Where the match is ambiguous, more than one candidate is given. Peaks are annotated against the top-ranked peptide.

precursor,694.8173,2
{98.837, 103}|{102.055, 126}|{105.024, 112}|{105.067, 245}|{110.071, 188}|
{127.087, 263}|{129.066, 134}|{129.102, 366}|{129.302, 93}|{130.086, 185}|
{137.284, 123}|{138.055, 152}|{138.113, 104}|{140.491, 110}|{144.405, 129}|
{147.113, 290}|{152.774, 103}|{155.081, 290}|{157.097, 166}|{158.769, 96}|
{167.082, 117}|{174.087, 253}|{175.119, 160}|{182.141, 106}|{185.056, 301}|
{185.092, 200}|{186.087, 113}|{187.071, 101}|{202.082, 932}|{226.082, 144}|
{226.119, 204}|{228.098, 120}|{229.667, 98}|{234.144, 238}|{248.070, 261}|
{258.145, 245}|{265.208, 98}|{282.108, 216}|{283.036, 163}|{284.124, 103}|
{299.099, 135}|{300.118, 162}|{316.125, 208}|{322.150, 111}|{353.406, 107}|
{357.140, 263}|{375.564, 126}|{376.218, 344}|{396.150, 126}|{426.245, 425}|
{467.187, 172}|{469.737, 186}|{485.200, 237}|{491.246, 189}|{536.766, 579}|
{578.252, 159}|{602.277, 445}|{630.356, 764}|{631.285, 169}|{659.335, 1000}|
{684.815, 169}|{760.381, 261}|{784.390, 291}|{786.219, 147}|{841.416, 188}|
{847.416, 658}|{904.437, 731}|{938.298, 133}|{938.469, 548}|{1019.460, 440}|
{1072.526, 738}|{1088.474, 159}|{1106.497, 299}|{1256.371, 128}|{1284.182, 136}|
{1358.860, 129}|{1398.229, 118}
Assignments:
147.113 → y1
234.144 → y2
376.218 → y4
491.246 → y5
659.335 → y7
760.381 → y8
847.416 → y9
904.437 → y10
1019.460 → y11
1106.497 → y12
602.277 → y13^2
129.066 → b2
186.087 → b3
485.200 → b6
129.102 → y1-H2O
130.086 → y1-NH3
1088.474 → y12-H2O
467.187 → b6-H2O
282.108 → int PSD-H2O
284.124 → int PAD
300.118 → int PSD
357.140 → int GPSD
Peptide matches: {"AGGPSDGSTPADAASK": 0.99}
Mods: none
Elemental formula: C55H89N17O25
Intensity explained: 37%
Bonds covered: 12 of 15
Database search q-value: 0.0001
Organism: Sparus aurata
Order taken from the database: A1-G2, P10-A11

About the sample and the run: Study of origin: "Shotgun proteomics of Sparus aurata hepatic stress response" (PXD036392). Organism(s): Sparus aurata. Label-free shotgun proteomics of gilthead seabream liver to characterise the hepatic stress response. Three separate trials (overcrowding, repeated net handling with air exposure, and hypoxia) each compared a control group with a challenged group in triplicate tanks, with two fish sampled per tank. Sample details: material: liver; trial: net handling; time: 45 days. Protease: trypsin. Instrument of acquisition: Q Exactive.